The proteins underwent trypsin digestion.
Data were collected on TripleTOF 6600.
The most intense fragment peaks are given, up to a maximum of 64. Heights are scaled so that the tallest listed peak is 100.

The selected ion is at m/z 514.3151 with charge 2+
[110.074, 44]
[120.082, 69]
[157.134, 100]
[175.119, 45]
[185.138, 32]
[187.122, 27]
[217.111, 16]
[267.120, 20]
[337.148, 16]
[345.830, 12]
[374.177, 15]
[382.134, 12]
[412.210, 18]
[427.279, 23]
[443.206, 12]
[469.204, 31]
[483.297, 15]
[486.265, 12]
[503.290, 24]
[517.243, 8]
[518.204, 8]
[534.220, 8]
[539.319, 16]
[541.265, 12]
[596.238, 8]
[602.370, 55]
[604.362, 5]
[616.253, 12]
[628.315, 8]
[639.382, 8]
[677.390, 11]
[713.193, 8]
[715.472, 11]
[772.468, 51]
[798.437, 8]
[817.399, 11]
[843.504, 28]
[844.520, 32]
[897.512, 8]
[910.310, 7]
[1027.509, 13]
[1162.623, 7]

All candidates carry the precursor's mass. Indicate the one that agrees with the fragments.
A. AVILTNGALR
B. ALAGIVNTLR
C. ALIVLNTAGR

Answer: B (ALAGIVNTLR).

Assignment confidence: almost certain, 99%
Fragment matches: 157.134 (a(2)); 175.119 (y(1)); 486.265 (y(4)-NH3); 503.290 (y(4)); 639.382 (b(7)); 772.468 (y(7)); 843.504 (y(8))